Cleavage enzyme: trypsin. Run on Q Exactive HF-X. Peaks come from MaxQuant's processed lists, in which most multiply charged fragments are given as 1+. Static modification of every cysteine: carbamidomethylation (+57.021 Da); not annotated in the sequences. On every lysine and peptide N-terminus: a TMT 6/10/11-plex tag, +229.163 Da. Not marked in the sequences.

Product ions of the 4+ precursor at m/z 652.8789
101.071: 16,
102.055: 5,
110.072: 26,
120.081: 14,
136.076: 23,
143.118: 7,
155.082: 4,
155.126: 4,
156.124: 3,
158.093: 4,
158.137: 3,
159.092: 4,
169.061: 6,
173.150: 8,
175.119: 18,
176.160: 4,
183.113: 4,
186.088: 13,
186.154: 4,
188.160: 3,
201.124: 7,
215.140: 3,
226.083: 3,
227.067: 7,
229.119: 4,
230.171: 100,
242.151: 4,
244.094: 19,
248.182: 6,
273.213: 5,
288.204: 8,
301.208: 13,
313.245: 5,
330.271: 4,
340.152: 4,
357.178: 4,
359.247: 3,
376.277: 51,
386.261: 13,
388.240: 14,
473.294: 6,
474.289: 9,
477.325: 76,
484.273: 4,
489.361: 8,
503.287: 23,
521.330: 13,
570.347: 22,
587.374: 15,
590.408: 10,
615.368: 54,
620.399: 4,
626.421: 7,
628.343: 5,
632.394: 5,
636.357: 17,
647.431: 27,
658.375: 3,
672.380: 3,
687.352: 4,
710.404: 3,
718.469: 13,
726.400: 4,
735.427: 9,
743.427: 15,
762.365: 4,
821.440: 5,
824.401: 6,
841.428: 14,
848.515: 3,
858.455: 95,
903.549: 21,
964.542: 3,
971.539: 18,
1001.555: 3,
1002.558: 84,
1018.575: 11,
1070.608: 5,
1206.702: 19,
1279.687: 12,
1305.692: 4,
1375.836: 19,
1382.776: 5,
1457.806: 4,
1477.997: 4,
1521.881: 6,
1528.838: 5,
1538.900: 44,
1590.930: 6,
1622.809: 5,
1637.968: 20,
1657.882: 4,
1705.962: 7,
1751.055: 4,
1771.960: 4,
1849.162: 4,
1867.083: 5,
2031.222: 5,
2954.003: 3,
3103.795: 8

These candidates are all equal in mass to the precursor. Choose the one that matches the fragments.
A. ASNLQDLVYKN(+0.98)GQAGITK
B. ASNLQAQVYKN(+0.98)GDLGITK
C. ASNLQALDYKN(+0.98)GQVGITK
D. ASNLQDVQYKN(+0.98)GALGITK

(A)
Series b and y, matched ions: 20 for A, 8 for B, 8 for C and 10 for D.

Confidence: 99%
Annotated peaks: y1 +K at 376.277, y2 +T at 477.325, y3 +I at 590.408, y4 +G at 647.431, y5 +A at 718.469, y7 +GQ at 903.549, y8 +N(+0.98) at 1018.575, y9 +K at 1375.836, y10 +Y at 1538.900, y11 +V at 1637.968, y12 +L at 1751.055, b1 +A at 301.208, b2 +S at 388.240, b4 +NL at 615.368, b5 +Q at 743.427, b6 +D at 858.455, b7 +L at 971.539, b8 +V at 1070.608, b10 +YK at 1590.930, b11 +N(+0.98) at 1705.962, y1-NH3 at 359.247, y8-NH3 at 1001.555, y10-NH3 at 1521.881, b3-H2O at 484.273, b5-NH3 at 726.400, b6-NH3 at 841.428, a1 at 273.213, a3 at 474.289, a4 at 587.374, int(GQ-CO) at 158.093, int(GQ) at 186.088, int(DL-CO) at 201.124, int(IT) at 215.140, int(DL) at 229.119, int(LQ) at 242.151, int(QD) at 244.094, int(LQD) at 357.178, int(KN(+0.98)) at 473.294, int(YK) at 521.330, int(VYK) at 620.399, int(YKN(+0.98)) at 636.357, int(KN(+0.98)GQ) at 658.375, int(VYKN(+0.98)) at 735.427, imm(Q) at 101.071, imm(Y) at 136.076, whole tag at 230.171